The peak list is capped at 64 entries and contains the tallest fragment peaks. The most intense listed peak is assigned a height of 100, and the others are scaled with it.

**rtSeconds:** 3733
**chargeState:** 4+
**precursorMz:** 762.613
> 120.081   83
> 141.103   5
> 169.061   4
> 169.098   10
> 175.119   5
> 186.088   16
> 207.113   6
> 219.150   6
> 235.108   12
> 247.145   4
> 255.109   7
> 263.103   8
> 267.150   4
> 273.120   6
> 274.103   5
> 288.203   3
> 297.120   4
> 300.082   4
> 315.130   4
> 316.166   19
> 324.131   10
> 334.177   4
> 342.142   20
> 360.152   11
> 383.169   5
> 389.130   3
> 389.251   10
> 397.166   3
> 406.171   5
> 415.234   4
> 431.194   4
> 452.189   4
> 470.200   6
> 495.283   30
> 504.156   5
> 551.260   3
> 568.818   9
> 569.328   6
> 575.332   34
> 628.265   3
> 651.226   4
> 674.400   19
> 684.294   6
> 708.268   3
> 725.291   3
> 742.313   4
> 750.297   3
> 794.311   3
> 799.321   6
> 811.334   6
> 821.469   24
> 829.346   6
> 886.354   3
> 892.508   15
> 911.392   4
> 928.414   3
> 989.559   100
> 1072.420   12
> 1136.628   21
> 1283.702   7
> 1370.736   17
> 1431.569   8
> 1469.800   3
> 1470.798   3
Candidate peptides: {"ANSSPGNNSVDDSADFVSFFPAFVWTLR": "99%"}
Theoretical neutral mass: 3046.4097 Da
Observed mass: 3046.423 Da
Residues the ladder does not order: A1-N2, P5-N7, D11-D15
Peak identities:
y8	989.56
immonium F	120.08
y4	575.33
y8++	495.28
y6	821.47
y9	1136.63
b4-H2O	342.14
internal FPA	316.17
y5	674.40
y11	1370.74
b2	186.09
y7	892.51
internal SF	235.11
b4	360.15
internal PA	169.10
y3	389.25
y9++	568.82
internal DF	263.10
b15	1431.57
b3-H2O	255.11
y10	1283.70
internal SF-CO	207.11
internal PGNNS	470.20
b3	273.12
internal FV-CO	219.15
b9	829.35
b9-H2O	811.33
internal PA-CO	141.10
y1	175.12
internal PGNN	383.17
internal DSA	274.10
b2-NH3	169.06
b8	742.31
internal FVS	334.18
internal PAFV	415.23
b10-NH3	911.39
internal FV	247.15
b10	928.41
b8-NH3	725.29
internal DDSA	389.13
y12 iso1	1470.80
b7	628.27
y2	288.20
y12	1469.80

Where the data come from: Source organism: Homo sapiens. The proteins underwent trypsin digestion. Fragmented using HCD.